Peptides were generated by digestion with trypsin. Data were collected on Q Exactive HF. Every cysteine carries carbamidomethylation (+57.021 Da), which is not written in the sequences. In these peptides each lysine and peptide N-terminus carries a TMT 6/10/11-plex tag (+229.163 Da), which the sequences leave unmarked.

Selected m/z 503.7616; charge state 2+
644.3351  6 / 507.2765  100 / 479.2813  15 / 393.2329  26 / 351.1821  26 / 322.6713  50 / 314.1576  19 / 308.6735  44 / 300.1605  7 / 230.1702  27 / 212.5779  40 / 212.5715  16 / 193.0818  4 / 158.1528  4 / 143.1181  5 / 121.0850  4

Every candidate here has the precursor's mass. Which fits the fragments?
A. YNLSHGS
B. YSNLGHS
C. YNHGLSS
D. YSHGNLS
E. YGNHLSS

The answer is YNHGLSS, option C.

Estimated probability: 0.99
Assignments:
y2	193.0818
intact tag	230.1702
b4(2+)	351.1821
b1	393.2329
a2	479.2813
b2	507.2765
b3	644.3351